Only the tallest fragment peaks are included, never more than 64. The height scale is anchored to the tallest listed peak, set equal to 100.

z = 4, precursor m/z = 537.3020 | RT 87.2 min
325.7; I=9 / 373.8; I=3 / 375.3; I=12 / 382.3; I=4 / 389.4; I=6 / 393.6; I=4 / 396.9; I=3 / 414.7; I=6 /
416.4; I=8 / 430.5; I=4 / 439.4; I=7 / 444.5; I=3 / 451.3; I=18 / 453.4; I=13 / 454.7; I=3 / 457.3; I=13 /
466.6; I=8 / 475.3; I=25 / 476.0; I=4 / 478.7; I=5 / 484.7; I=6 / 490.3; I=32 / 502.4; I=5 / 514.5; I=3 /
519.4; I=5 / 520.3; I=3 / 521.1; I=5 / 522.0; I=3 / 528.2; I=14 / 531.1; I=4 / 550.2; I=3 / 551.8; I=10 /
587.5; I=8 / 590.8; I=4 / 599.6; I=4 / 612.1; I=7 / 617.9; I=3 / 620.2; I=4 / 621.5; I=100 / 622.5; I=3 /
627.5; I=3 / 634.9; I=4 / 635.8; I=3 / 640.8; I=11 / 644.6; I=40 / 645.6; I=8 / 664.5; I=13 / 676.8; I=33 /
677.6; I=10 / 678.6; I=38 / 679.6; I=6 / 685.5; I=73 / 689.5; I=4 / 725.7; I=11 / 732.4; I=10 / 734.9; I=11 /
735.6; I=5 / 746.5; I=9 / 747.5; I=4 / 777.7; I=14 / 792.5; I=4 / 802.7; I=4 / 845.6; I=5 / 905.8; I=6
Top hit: IIR(+10.01)DGIVQYEGELDTLK(+8.01)R(+10.01)
Match probability: 99%
Alternatives: n/a
Elemental formula: C75[13C]18H156N16[15N]10O30; Error: +0.0 ppm; Intensity explained: 53%; Source protein: Translation initiation factor IF-2 (infB, A6QGG8); Taxon: Staphylococcus aureus; Observed mass: 2145.179 Da
Peak assignments: 325.7 y5²⁺ | 375.3 b3-H2O | 453.4 b8²⁺ | 457.3 y11³⁺ | 475.3 y8²⁺ | 490.3 y12³⁺ or b4-H2O | 528.2 y13³⁺ | 621.5 y10²⁺ | 640.8 y16³⁺ | 678.6 y17³⁺ or b6 | 685.5 y11²⁺ | 734.9 y12²⁺ | 746.5 y6-NH3 | 747.5 y6-NH3 M+1 | 777.7 b7

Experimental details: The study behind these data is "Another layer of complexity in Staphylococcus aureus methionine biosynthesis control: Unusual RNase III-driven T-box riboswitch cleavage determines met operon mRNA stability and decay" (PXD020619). Material from Staphylococcus aureus subsp. aureus str. Newman was analysed. The digesting enzyme was trypsin. Which fragmentation method? CID. The fragment scans are low resolution (about ±0.5 m/z).